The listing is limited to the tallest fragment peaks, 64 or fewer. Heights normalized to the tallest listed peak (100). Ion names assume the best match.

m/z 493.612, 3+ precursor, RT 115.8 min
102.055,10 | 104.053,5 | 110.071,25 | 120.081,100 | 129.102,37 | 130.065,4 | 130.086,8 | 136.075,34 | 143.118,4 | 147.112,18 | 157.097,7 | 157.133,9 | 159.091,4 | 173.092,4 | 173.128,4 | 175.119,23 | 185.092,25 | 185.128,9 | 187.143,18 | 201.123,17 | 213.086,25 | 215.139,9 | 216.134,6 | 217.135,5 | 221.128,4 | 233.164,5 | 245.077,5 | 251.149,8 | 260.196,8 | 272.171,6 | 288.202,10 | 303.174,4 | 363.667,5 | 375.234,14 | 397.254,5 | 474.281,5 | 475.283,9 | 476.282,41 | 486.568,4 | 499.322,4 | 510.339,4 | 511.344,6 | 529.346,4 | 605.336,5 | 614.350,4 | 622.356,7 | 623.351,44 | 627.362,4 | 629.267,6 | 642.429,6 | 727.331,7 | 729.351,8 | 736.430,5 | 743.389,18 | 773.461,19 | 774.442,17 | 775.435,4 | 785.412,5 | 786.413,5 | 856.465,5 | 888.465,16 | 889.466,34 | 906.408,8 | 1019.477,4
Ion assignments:
102.055  imm(E)
120.081  imm(F)
175.119  y1
216.134  b2
288.202  y2
303.174  y5-18^2
375.234  y3
476.282  y4
499.322  b5
605.336  y5-18
614.350  b6
623.351  y5
736.430  y6
743.389  b7
856.465  b8
Top candidate: SKIAVDELFTSLR [very high, 99%]
Molecular formula: C66H111N17O21
Monoisotopic mass: 1477.8140 Da
Intensity explained: 37%
Bonds covered: 9 of 12
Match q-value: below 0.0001
Protein: Sec1 family domain-containing protein 2 (SCFD2, Q8WU76)
Residues: 533-545
Organism: Homo sapiens
Measured neutral mass: 1477.814 Da
Stretches of unproven order: S1-K2, I3-V5

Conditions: Organisms in this study: Homo sapiens and Mus musculus. Digested with trypsin. Tandem mass spectra were obtained on Q Exactive.